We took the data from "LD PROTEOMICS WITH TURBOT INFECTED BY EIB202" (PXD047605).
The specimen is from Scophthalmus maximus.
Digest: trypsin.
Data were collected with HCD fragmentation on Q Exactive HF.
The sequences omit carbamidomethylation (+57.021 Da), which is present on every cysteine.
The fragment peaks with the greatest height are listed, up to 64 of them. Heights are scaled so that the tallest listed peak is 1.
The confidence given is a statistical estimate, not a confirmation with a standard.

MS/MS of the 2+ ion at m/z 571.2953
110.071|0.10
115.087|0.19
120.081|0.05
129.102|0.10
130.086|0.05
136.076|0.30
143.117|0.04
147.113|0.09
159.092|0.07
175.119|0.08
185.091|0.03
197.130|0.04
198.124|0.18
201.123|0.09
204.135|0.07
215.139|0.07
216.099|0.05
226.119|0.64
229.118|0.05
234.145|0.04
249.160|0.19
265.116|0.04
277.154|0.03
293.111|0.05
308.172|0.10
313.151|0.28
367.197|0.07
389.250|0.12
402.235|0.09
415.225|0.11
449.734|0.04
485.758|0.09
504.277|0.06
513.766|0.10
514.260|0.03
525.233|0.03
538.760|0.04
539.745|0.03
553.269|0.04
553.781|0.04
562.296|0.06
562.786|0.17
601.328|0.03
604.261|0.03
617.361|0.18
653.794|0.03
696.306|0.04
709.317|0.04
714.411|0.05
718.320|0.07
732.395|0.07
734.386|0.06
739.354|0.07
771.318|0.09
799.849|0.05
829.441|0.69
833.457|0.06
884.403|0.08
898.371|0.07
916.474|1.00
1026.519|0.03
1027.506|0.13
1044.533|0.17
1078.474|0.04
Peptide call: PQSPDIDTLR, secure
PTMs: none
Molecular formula: C48H80N14O18
Precursor error: -1.3 ppm
Bonds covered: 8 of 9
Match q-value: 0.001
Order not fixed by the main ion series: T8-L9
Peak identities:
ion	m/z
y1	175.12
internal SP	185.09
internal TL-H2O	197.13
a2	198.12
internal DI-CO	201.12
internal TL	215.14
internal QS	216.10
b2	226.12
internal DI	229.12
b3	313.15
y3	389.25
y7++	415.23
y8-H2O++	449.73
y4	504.28
y9-H2O++	513.77
y9-NH3++	514.26
b5	525.23
p-H2O++	562.30
p-NH3++	562.79
y5	617.36
y6	732.40
y7	829.44
y8	916.47
y9-H2O	1026.52
y9-NH3	1027.51
y9	1044.53